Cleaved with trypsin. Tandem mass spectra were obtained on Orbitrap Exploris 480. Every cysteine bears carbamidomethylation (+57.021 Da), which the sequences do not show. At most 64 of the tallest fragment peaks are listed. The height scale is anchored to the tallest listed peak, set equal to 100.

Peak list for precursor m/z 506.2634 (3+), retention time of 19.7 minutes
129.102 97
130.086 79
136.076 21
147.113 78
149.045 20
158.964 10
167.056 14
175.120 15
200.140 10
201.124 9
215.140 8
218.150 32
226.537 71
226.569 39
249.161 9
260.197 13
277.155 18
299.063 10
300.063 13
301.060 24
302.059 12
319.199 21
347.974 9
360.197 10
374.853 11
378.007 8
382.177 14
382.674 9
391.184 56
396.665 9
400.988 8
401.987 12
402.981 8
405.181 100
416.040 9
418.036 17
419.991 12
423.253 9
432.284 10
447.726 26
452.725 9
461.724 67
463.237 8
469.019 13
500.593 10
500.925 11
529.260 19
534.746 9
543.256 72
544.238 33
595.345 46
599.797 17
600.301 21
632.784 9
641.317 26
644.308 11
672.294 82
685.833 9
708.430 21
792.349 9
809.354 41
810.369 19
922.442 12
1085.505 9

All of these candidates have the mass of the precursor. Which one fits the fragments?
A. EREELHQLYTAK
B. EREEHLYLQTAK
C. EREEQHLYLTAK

EREEQHLYLTAK (C). Matches among the b and y ions: 9 for A, 6 for B and 17 for C.

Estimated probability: 99%
Labelled peaks: 129.102 y1-H2O, 130.086 y1-NH3, 136.076 imm Y, 147.113 y1, 200.140 y2-H2O, 201.124 y2-NH3, 215.140 LT internal, 218.150 y2, 249.161 LY-CO internal, 277.155 LY internal, 319.199 y3, 396.665 b6-NH3++, 405.181 b6++, 423.253 y7++, 432.284 y4, 452.725 b7-H2O++, 461.724 b7++, 500.593 prec-NH3+++, 500.925 prec-NH3+++ isotope, 534.746 b8-NH3++, 543.256 b8++, 544.238 b4, 595.345 y5, 599.797 b9++, 600.301 b9++ isotope, 641.317 b10-H2O++, 672.294 b5, 685.833 b11++, 708.430 y6, 809.354 b6, 922.442 b7, 1085.505 b8